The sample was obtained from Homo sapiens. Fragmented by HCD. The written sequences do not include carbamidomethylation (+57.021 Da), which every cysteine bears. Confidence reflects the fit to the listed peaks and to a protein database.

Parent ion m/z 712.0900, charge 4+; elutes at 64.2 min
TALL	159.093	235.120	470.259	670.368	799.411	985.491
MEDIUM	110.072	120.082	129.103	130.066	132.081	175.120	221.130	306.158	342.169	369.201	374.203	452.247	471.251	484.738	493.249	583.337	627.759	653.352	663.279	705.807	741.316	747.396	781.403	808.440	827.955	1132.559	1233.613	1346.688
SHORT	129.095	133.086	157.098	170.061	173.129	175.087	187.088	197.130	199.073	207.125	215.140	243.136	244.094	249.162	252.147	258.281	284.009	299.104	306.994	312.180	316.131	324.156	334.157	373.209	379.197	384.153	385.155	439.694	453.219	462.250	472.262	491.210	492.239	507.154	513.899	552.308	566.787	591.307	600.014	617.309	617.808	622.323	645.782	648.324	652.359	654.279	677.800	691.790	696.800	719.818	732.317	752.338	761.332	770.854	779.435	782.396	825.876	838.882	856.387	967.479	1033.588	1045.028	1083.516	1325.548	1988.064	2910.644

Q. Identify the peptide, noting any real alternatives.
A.
  VPHAWVM[Oxidation]TCGTDGAITFWESLTGHR, 99%

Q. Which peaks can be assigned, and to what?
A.
110.072 immonium H
120.082 immonium F
159.093 immonium W
175.120 y1
197.130 b2
207.125 internal-PH-CO
215.140 internal-IT
235.120 internal-PH
244.094 internal-DGA
306.158 internal-PHA
312.180 y2
316.131 internal-WE
334.157 internal-FW
369.201 y3
453.219 y4-NH3
484.738 y8-NH3²⁺
492.239 internal-PHAW
493.249 y8²⁺
566.787 y9²⁺
583.337 y5
591.307 b5
617.309 y10²⁺
652.359 y6-H2O
670.368 y6
705.807 b13-H2O²⁺
741.316 b14-H2O²⁺
781.403 y7-H2O
799.411 y7
967.479 y8-H2O
985.491 y8
1132.559 y9
1233.613 y10
1346.688 y11

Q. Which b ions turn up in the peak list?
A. b2 and b5.